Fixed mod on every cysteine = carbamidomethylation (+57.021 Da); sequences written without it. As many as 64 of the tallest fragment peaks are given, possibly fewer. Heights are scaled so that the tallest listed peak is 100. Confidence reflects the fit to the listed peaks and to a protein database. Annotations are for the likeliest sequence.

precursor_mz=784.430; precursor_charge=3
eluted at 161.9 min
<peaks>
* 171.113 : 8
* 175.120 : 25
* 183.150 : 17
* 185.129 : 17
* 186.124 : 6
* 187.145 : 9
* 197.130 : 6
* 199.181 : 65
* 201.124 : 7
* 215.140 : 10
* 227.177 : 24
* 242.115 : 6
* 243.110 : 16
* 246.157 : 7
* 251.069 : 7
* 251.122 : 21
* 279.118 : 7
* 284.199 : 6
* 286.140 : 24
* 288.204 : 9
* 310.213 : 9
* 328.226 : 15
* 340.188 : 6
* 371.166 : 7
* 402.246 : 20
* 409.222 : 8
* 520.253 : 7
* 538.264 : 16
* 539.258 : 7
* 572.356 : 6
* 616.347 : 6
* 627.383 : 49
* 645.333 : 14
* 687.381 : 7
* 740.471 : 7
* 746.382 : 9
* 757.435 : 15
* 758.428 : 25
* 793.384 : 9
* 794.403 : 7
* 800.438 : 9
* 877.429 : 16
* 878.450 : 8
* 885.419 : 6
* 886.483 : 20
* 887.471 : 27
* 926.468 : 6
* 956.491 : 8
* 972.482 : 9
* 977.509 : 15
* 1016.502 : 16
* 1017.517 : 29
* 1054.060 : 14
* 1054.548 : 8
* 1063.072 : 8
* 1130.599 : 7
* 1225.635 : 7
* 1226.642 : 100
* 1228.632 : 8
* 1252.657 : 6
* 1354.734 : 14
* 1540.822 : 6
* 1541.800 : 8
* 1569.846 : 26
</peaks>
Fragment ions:
175.120	y1 +R
402.246	y3 +VQ
645.333	y5 +QN(deam)
758.428	y6 +L
887.471	y7 +E
1016.502	y8 +E
1226.642	y10 +PI
1354.734	y11 +K
1540.822	y12 +W
1063.072	y17^2
227.177	b2 +LI
328.226	b3 +T
1054.060	y17-H2O^2
1054.548	y17-NH3^2
310.213	b3-H2O
199.181	a2
187.145	internal IT-CO
197.130	internal IT-H2O
215.140	internal IT
243.110	internal NQ
340.188	internal PIE
371.166	internal NQQ
Likeliest peptide: LITINQQWKPIEELQN(deam)VQR (moderate, 80%); else LITINQQWKPIEELQ(deam)NVQR (very weak, 15%)
The doubt is over which residue is modified.
Source protein: Normal mucosa of esophagus-specific gene 1 protein (NMES1, Q9C002)
Protein positions: 62-80
Precursor neutral mass: 2350.268 Da

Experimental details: The sample was sourced from Homo sapiens. Digestion: trypsin. Fragmented by HCD.